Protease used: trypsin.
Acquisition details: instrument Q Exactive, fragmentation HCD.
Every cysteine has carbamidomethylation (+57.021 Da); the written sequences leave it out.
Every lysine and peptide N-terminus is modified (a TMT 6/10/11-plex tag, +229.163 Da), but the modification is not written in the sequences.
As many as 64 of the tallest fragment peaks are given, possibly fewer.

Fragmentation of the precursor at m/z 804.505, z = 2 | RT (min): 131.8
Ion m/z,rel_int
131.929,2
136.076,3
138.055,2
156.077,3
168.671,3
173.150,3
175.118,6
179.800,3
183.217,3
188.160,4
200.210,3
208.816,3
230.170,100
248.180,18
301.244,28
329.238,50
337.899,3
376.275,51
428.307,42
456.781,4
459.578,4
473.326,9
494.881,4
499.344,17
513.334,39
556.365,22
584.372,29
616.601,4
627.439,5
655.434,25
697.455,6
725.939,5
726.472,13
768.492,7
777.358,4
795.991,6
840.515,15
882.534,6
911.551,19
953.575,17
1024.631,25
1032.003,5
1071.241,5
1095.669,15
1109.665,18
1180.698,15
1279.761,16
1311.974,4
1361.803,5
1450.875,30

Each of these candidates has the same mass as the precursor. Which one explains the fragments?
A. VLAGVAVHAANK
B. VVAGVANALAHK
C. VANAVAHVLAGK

Answer: B
Compare the matched b and y ions: 3 for A, 20 for B and 3 for C.

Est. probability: 99%
Fragment annotation: whole tag at 230.170 | y1 at 376.275 | b1 at 329.238 | b2 at 428.307 | y2 at 513.334 | y3 at 584.372 | a1 at 301.244 | b9 at 1024.631 | b5 at 655.434 | b4 at 556.365 | b8 at 911.551 | y9 at 1109.665 | y7 at 953.575 | b3 at 499.344 | y11 at 1279.761 | y10 at 1180.698 | b7 at 840.515 | b10 at 1095.669 | b6 at 726.472 | y5 at 768.492 | parent-17^2+ at 795.991 | y6 at 882.534 | y4 at 697.455 | a5 at 627.439